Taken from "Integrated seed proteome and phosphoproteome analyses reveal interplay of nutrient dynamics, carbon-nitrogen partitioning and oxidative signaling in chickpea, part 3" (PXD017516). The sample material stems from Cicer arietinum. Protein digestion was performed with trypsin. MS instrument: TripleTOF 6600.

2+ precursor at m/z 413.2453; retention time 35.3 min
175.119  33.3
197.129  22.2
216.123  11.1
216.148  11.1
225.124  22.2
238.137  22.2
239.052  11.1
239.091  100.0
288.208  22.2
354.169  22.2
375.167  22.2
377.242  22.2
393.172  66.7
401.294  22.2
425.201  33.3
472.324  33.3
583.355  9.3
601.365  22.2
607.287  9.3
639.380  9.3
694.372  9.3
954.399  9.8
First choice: (-17.03)-QLEALIR - 0.90 or (-17.03)-QLEAIIR - 0.10
The sequence fits with Ile and with Leu.
Modified residues: cyclisation to pyroglutamate on the N-terminus; Calculated monoisotopic mass: 824.4756 Da; Bond coverage: 5 of 6; Precursor neutral mass: 824.476 Da; Residues whose order the peaks leave open: Q1-L2
Peak identities (best match):
ion	m/z
y1	175.119
a2	197.129
b2	225.124
y2	288.208
b3	354.169
y3	401.294
b4	425.201
y4	472.324
y5-18	583.355
y5	601.365